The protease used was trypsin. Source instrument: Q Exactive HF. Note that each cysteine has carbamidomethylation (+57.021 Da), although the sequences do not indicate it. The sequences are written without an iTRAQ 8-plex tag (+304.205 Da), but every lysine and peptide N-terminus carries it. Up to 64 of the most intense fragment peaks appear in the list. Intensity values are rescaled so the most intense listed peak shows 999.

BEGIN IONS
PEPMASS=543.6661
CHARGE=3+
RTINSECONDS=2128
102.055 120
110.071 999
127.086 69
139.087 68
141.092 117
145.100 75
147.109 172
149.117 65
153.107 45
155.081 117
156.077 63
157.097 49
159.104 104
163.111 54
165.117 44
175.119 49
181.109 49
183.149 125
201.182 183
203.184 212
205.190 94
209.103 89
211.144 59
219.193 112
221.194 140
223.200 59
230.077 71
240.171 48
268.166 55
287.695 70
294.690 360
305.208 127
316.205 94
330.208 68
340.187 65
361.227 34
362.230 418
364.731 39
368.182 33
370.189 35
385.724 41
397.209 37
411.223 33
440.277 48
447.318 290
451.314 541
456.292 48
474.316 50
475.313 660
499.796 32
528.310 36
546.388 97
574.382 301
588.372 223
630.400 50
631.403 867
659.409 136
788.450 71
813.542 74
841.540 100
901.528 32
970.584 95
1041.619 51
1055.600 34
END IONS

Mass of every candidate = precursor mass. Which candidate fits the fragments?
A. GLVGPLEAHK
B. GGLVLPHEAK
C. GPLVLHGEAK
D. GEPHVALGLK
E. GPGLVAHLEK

GLVGPLEAHK, candidate A. The b and y ion matches total 17 for A, 6 for B, 2 for C, 2 for D and 3 for E.

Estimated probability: 99%
Peaks accounted for: Imm-H at 110.071; b4 at 631.403; b2 at 475.313; y1 at 451.314; b1 at 362.230; y2 2+ at 294.690; b3 at 574.382; a2 at 447.318; y2 at 588.372; y3 at 659.409; cleaved tag at 305.208; internal PL-CO at 183.149; Imm-E at 102.055; internal GP at 155.081; b6 at 841.540; a3 at 546.388; b7 at 970.584; internal AH at 209.103; a6 at 813.542; y4 at 788.450; internal GP-CO at 127.086; y3 2+ at 330.208; internal PLE at 340.187; internal PL at 211.144; internal GPL at 268.166; b8 at 1041.619; internal VG at 157.097; internal AH-CO at 181.109; y4-H2O 2+ at 385.724; y7 2+ at 528.310; y7 at 1055.600; internal PLEA at 411.223; y5 at 901.528; y6 2+ at 499.796